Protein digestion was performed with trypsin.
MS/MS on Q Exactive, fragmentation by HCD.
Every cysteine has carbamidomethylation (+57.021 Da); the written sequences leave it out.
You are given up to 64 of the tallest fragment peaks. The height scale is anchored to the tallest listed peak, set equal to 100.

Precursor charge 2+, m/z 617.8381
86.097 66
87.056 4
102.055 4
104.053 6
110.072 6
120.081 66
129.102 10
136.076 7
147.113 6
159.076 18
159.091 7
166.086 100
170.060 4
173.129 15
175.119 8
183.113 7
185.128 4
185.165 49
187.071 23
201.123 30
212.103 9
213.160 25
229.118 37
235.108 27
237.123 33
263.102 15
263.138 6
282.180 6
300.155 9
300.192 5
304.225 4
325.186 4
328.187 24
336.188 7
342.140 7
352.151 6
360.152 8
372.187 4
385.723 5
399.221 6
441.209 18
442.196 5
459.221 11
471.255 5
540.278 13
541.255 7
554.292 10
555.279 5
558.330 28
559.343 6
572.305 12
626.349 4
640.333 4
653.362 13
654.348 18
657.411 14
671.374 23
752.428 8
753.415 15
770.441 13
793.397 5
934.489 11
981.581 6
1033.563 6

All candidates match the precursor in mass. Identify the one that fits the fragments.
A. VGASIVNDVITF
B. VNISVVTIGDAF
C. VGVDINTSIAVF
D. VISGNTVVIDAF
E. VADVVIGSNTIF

Choice D (VISGNTVVIDAF). Count of matched b and y ions: 1 for A, 3 for B, 2 for C, 9 for D and 1 for E.

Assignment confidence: 99%
Explained peaks:
y(1)	166.086
y(2)	237.123
y(3)	352.151
b(2)	213.160
b(3)	300.192
b(5)	471.255
b(6)	572.305
b(7)	671.374
b(8)	770.441
b(3)-H2O	282.180
b(6)-H2O	554.292
b(6)-NH3	555.279
b(7)-H2O	653.362
b(7)-NH3	654.348
b(8)-H2O	752.428
b(8)-NH3	753.415
a(2)	185.165
int. DA-CO	159.076
int. IS-CO	173.129
int. IS-H2O	183.113
int. DA	187.071
int. IS	201.123
int. ID	229.118
int. IDA	300.155
int. VID	328.187
int. SGNT	360.152
int. ISGN	372.187
int. VIDA	399.221
imm L/I	86.097
imm N	87.056
imm F	120.081